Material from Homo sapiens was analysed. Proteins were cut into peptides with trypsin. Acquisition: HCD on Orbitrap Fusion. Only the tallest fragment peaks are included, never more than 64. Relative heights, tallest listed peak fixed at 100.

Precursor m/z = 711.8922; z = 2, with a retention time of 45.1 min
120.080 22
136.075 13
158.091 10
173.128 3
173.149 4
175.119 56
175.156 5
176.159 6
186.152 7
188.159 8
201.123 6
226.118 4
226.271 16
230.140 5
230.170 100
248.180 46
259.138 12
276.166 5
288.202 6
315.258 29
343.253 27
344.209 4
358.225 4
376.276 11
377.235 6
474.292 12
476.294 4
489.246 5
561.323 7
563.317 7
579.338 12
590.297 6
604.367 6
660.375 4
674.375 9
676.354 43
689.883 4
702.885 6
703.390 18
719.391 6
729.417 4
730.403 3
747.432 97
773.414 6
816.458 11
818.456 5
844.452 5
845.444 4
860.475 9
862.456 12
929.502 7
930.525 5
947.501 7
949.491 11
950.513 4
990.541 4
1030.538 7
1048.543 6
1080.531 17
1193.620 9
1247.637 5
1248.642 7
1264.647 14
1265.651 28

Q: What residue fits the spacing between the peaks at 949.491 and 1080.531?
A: Gap: 131.040 | Match: methionine (M) | Residue mass: 131.040

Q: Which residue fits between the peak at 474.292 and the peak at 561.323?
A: Delta = 87.031; match: serine (S) (residue mass 87.032).

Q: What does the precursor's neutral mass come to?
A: Using (m/z − 1.00728) × 2, the mass is 1421.770 Da.

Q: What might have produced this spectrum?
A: [+229.1629]-LMSN[+0.9840]ALSTVTR
Reliability: 0.99

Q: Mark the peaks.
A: 158.091 = y1-17 | 173.128 = internal LS-28 | 175.119 = y1 | 201.123 = internal LS | 230.170 = whole tag | 259.138 = y2-17 | 276.166 = y2 | 315.258 = a1 | 343.253 = b1 | 474.292 = b2 | 561.323 = b3 | 563.317 = y5 | 676.354 = b4 | 702.885 = precursor-18^2+ | 703.390 = precursor-17^2+ | 729.417 = y7-18 | 730.403 = y7-17 | 747.432 = y7 | 844.452 = y8-18 | 845.444 = y8-17 | 860.475 = b6 | 862.456 = y8 | 929.502 = b7-18 | 947.501 = b7 | 949.491 = y9 | 1030.538 = b8-18 | 1048.543 = b8 | 1080.531 = y10

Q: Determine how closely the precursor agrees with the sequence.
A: Calculated m/z: 711.8948; error: -3.7 ppm.

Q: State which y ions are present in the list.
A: y1, y2, y5, y7, y8, y9 and y10.

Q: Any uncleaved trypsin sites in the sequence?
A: None were missed.

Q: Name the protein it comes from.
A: Mitochondrial carrier homolog 1 (MTCH1, Q9NZJ7), residues 156 to 166.